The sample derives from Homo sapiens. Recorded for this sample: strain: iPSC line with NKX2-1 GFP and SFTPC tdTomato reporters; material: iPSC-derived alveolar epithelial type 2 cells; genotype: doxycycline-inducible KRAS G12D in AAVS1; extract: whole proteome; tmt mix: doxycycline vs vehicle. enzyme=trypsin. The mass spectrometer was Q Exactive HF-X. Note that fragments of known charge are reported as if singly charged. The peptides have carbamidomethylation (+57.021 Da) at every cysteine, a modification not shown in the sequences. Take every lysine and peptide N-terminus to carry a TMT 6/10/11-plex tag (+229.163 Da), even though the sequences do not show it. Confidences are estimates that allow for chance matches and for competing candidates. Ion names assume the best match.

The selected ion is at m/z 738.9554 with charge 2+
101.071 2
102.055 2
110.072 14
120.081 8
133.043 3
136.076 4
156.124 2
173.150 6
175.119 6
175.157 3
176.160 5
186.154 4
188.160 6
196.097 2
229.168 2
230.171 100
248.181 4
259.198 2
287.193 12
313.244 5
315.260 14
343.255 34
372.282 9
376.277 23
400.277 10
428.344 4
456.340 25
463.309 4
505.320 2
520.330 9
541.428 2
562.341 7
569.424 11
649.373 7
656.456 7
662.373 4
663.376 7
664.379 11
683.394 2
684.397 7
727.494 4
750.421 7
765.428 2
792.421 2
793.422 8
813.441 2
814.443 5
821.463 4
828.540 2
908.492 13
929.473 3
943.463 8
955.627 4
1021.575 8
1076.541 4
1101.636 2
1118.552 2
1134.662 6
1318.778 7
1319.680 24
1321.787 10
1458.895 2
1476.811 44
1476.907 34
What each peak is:
cleaved tag: 230.171
b1: 343.255
parent: 1476.907
b2: 456.340
y1: 376.277
a1: 315.260
y7: 908.492
b3: 569.424
y8: 1021.575
y4: 649.373
b4: 656.456
y5: 750.421
y3: 562.341
y9: 1134.662
b5: 727.494
a2: 428.344
y6: 821.463
y2: 505.320
imm. E: 102.055
b6: 828.540
a3: 541.428
b9: 1101.636
Peptide call: LLLSATSGEK
Chance of being right: 99%
Calculated monoisotopic mass: 1475.8965 Da; Mass error: -0.2 ppm; Intensity explained: 53%; Bond coverage: 9 of 9; Source protein: RNA-binding protein 28 (RBM28, Q9NW13); Position in protein: 506-515; Organism: Homo sapiens; Measured neutral mass: 1475.896 Da; Stretches of unproven order: none